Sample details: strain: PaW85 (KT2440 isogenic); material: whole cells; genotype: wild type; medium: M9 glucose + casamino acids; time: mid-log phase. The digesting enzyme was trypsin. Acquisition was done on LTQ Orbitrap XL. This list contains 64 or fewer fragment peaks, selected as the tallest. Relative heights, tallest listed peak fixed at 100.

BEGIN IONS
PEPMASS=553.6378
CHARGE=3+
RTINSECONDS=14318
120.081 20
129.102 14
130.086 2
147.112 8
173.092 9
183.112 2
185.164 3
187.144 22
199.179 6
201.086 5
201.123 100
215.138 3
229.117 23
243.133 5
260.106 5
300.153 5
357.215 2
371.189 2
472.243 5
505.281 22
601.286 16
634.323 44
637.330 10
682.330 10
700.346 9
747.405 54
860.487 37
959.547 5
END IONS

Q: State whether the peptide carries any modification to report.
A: No modifications to list.

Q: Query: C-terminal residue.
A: K, lysine.

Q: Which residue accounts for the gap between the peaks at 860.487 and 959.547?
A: The step is 99.060; valine (V) has residue mass 99.068 and matches it.

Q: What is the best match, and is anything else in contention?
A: DLTAAEVVLLEMQVK
ID confidence: confident
Could also be: -

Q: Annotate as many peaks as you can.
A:
ion	m/z
a2	201.12
y6	747.41
y5	634.32
y7	860.49
b2	229.12
y4	505.28
internal LT-CO	187.14
b6	601.29
y1-H2O	129.10
b7-H2O	682.33
b7	700.35
internal TA	173.09
y1	147.11
b5	472.24
internal AEV	300.15
internal LE	243.13
y8	959.55
internal MQ	260.11
internal AE	201.09
internal LT	215.14
y1-NH3	130.09
internal AAEV	371.19
y3-NH3	357.22

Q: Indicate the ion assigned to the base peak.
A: You are looking at a2 at m/z 201.123, which corresponds to the first 2 residues (DL), charge 1+, minus CO.

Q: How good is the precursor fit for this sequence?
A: theoretical_mz=553.6393; error=-2.7 ppm.

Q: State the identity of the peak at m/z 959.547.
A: What appears at m/z 959.547 is y8, namely the last 8 residues (VLLEMQVK), charge 1+.